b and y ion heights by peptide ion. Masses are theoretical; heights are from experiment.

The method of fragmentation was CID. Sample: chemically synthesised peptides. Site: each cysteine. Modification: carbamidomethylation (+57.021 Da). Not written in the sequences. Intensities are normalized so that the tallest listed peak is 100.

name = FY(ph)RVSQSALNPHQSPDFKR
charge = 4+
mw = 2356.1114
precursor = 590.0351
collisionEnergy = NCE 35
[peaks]
749.394 | 100 [y6]; 669.849 | 89 [y11++]; 556.286 | 84 [y9++]; 748.884 | 77 [y13++]; 705.368 | 48 [y12++]; 536.915 | 43 [b13+++]
662.362 | 33 [y5]; 507.759 | 32 [y8++]; 565.926 | 29 [b14+++]; 565.309 | 27 [y4]; 737.355 | 24 [y18+++]; 450.282 | 23 [y3]
877.453 | 23 [y7]; 613.307 | 22 [y10++]; 740.840 | 22 [b12++]; 431.186 | 21 [b6++]; 571.289 | 18 [y15+++]; 547.206 | 17 [b3]
391.105 | 16 [b2]; 812.913 | 16 [y14++]; 494.229 | 14 [b12+++]; 499.592 | 14 [y13+++]; 623.784 | 14 [b10++]; 646.275 | 14 [b4]
375.201 | 13 [y6++]; 510.221 | 13 [b8++]; 474.702 | 12 [b7++]; 804.870 | 12 [b13++]; 1027.960 | 12 [b17++]; 542.278 | 10 [y14+++]
566.763 | 10 [b9++]; 656.345 | 10 [y17+++]; 367.157 | 9 [b5++]; 446.902 | 9 [y11+++]; 225.645 | 8 [y3++]; 371.193 | 8 [y9+++]
733.307 | 8 [b5]; 861.365 | 8 [b6]; 954.425 | 8 [b16++]; 303.214 | 7 [y2]; 439.230 | 7 [y7++]; 604.311 | 7 [y16+++]
636.619 | 7 [b16+++]; 728.341 | 7 [b18+++]; 856.429 | 7 [y15++]; 1019.435 | 7 [b8]; 409.207 | 6 [y10+++]; 1014.512 | 6 [y8]
175.119 | 5 [y1]; 323.641 | 5 [b4++]; 331.685 | 5 [y5++]; 470.581 | 5 [y12+++]; 948.398 | 5 [b7]; 848.386 | 4 [b14++]
338.842 | 3 [y8+++]; 685.642 | 3 [b17+++]; 1111.564 | 3 [y9]; 1246.562 | 3 [b10]; 274.107 | 2 [b3++]; 293.156 | 2 [y7+++]
598.277 | 2 [b15+++]; 672.311 | 2 [b11++]; 896.912 | 2 [b15++]; 1132.519 | 2 [b9]; 283.158 | 1 [y4++]; 1092.007 | 1 [b18++]
//

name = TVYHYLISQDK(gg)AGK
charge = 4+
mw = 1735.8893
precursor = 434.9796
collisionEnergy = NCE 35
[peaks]
512.932 | 100 [y12+++]; 173.108 | 12 [y4+++]; 545.954 | 8 [y13+++]; 275.171 | 7 [y3]; 201.123 | 6 [b2]; 488.249 | 6 [b11+++]
632.336 | 6 [y5]; 424.217 | 3 [y7++]; 501.246 | 3 [b4]; 517.309 | 3 [y4]; 204.134 | 2 [y2]; 389.200 | 2 [b6++]
412.891 | 2 [y10+++]; 480.759 | 2 [y8++]; 537.301 | 2 [y9++]; 553.287 | 2 [b9++]; 618.833 | 2 [y10++]; 777.393 | 2 [b6]
259.158 | 1 [y4++]; 380.701 | 1 [y6++]; 445.742 | 1 [b7++]; 530.935 | 1 [b13+++]; 890.477 | 1 [b7]
//

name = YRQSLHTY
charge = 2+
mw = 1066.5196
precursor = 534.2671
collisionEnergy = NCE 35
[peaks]
443.730 | 100 [b7++]; 393.206 | 52 [b6++]; 785.405 | 40 [b6]; 648.346 | 31 [b5]; 283.129 | 20 [y2]; 452.735 | 20 [y7++]
420.188 | 10 [y3]; 182.081 | 4 [y1]; 620.304 | 4 [y5]; 320.172 | 3 [b2]; 448.230 | 2 [b3]; 748.362 | 2 [y6]
//